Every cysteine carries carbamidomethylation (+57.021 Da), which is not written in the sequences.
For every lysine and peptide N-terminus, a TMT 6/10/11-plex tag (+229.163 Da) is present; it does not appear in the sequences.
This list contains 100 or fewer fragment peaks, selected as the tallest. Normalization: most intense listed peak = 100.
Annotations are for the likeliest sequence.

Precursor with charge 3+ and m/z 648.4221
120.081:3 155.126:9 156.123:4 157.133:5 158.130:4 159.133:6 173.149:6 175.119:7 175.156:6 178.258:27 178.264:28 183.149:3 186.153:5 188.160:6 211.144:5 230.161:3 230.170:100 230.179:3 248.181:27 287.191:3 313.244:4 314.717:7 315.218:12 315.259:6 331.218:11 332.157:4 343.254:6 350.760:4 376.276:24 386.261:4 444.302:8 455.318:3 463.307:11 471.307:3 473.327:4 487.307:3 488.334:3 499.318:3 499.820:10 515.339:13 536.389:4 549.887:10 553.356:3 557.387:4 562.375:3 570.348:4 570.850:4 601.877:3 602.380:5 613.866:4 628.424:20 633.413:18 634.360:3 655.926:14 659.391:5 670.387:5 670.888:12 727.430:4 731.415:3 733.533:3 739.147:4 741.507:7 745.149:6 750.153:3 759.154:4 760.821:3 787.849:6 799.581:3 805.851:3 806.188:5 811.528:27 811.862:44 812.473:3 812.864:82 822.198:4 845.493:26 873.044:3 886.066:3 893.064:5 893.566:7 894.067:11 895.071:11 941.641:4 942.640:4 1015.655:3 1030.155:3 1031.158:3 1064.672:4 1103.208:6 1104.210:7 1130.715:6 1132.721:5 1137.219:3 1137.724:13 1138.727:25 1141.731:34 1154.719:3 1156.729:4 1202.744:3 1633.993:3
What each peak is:
376.276	y1
463.307	y2
562.375	y3
633.413	y4
845.493	y6
1202.744	y7
601.877	y7++
331.218	b1
444.302	b2
515.339	b3
628.424	b4
741.507	b5
549.887	b6++
655.926	b8++
731.415	y5-NH3
230.170	intact tag
602.380	y7++ 13C
Top hit: TLALIKPDAVSK
Assignment confidence: 99%
Share of listed intensity explained: 30%
Protein: Nucleoside diphosphate kinase homolog 7 (Nme7, A0A9J7JYC5)
Residues: 117-128
Precursor neutral mass: 1942.244 Da

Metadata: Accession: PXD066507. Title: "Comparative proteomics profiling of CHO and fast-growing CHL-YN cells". Organism of origin: Cricetulus griseus. Conditions of this sample: tmt channels: CHO-K1-IgG cells, CHL-YN-IgG cells, lung tissue (triplicates); fraction: 23. Proteins were digested with trypsin. Fragmentation: HCD; instrument: Orbitrap Fusion Lumos.